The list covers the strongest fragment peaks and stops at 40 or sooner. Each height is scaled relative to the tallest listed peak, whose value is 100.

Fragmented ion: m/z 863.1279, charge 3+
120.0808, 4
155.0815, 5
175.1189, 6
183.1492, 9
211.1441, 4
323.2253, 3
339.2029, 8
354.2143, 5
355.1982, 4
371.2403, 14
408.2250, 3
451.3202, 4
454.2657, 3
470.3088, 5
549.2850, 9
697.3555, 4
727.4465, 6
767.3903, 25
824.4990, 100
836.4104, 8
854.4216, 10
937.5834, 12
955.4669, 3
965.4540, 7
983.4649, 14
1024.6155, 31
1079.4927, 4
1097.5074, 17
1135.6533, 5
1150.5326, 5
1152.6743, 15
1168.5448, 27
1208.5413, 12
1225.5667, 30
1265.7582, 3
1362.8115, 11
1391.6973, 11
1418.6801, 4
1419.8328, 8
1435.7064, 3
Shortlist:
1. (+304.21)-EDFASENAGPLQSLPGTVVPVR, probability 99%
PTMs: a TMTpro tag on the N-terminus | Elemental formula: C108[13C]7H184N28[15N]2O37 | Monoisotopic mass: 2586.3614 Da | Precursor mass error: +0.2 ppm | Share of listed intensity explained: 95% | Precursor neutral mass: 2586.362 Da
Matched peaks: 175.1189 (y1); 371.2403 (y3); 470.3088 (y4); 727.4465 (y7); 824.4990 (y8); 937.5834 (y9); 1024.6155 (y10); 1152.6743 (y11); 1265.7582 (y12); 1362.8115 (y13); 1419.8328 (y14); 549.2850 (b2); 767.3903 (b4); 854.4216 (b5); 983.4649 (b6); 1097.5074 (b7); 1168.5448 (b8); 1225.5667 (b9); 1435.7064 (b11); 354.2143 (y3-17); 1135.6533 (y11-17); 836.4104 (b5-18); 965.4540 (b6-18); 1079.4927 (b7-18); 1150.5326 (b8-18); 1208.5413 (b9-17); 1418.6801 (b11-17); 955.4669 (a6); 155.0815 (internal-GP); 183.1492 (internal-PL-28); 211.1441 (internal-PL); 339.2029 (internal-PLQ); 355.1982 (internal-SLPG); 454.2657 (internal-PGTVV); 120.0808 (F immonium)

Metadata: Species of origin: Rattus norvegicus. Recorded for this sample: material: hippocampus; time: young adult (8 weeks old at start); tmt mix: ethanol gavage and water gavage rats; fraction: 21. Proteins were digested with trypsin. Instrument of acquisition: Q Exactive HF.